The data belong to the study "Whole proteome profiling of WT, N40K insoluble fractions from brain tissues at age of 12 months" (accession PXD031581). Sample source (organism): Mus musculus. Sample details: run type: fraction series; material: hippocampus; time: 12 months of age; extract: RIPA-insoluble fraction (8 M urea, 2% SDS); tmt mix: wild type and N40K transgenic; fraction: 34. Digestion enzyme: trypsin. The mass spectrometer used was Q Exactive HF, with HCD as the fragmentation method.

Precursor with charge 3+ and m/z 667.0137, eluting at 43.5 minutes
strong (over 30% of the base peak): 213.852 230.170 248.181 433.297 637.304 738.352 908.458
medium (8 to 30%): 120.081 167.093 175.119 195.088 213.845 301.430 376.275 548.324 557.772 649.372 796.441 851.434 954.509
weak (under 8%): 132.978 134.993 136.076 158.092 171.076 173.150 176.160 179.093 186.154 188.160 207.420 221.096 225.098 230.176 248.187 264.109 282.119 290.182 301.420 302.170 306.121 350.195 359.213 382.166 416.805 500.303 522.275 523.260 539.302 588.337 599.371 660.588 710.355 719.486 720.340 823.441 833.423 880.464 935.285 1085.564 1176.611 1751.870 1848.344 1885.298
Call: [TMT6plex]-EYDTIGHSAFTN[Deamidated]GK[TMT6plex]
Confidence: 99%
Precursor mass error: +4.6 ppm
Matched intensity: 60%
Bond coverage: 12 of 13
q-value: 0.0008
From protein: DnaJ homolog subfamily B member 9 (Dnajb9, Q9QYI6)
Position in protein: 85-98
Neutral mass: 1998.019 Da
Marked peaks:
immonium F	120.081
immonium Y	136.076
internal GH-CO	167.093
internal GH	195.088
internal HS	225.098
whole tag	230.170
internal GHS-H2O	264.109
internal GHS	282.119
b1	359.213
y1	376.275
y2	433.297
b2	522.275
b7++	523.260
y3	548.324
b8-H2O++	557.772
b3	637.304
y4	649.372
a4	710.355
b4-H2O	720.340
b4	738.352
y5	796.441
a5	823.441
b5-H2O	833.423
b5	851.434
a6	880.464
b6	908.458
y7	954.509